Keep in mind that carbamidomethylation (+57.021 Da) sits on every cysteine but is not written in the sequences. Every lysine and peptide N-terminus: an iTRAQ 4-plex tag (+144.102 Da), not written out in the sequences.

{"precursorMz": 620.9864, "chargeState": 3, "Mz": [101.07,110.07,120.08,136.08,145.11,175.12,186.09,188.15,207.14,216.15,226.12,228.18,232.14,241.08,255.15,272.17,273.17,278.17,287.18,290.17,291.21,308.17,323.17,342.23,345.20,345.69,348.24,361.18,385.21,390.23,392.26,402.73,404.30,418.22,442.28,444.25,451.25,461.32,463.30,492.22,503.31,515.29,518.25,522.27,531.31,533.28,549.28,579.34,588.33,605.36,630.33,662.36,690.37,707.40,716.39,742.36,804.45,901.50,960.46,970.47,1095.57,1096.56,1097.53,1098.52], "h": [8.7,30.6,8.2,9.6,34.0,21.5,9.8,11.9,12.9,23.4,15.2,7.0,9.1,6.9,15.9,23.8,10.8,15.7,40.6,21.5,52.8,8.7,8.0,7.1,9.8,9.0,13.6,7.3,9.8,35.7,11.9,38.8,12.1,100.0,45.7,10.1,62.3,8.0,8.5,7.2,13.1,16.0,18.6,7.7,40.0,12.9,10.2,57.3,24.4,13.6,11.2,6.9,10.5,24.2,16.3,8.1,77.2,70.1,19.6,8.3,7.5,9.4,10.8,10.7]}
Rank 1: AAMLGQEDPPQHGLPR
Confidence in the match: high, 99%
PTMs: only the fixed ones; Molecular formula: C77[13C]3H129N24[15N]O24S; Error: -3.2 ppm; Share of listed intensity explained: 72%; Backbone bonds with an ion: 13 of 15; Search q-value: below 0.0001; Source protein: Fatty acid synthase (Fasn, P19096); Protein positions: 1160-1175; Species: Mus musculus; Observed mass: 1859.937 Da; Stretches of unproven order: E7-D8, G13-L14
Labelled peaks:
y1: 175.12
y2: 272.17
y4: 442.28
y5: 579.34
y5 2+: 290.17
y6: 707.40
y7: 804.45
y7 2+: 402.73
y8: 901.50
y8 2+: 451.25
b1: 216.15
b2: 287.18
b3: 418.22
b4: 531.31
b5: 588.33
b6: 716.39
b8: 960.46
y2-NH3: 255.15
y6-NH3: 690.37
y6-NH3 2+: 345.69
a1: 188.15
a3: 390.23
a4: 503.31
GQ internal: 186.09
PQ internal: 226.12
HGL internal: 308.17
PPQ internal: 323.17
PQHGL internal: 533.28
PPQHGL internal: 630.33
imm Q: 101.07
imm H: 110.07
cleaved tag: 145.11

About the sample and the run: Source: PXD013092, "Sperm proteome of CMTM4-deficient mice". The sample material stems from Mus musculus. Experimental condition: material: sperm; itraq mix: Cmtm4 knockout and wild type. Digestion was done with trypsin. Data acquired on Q Exactive.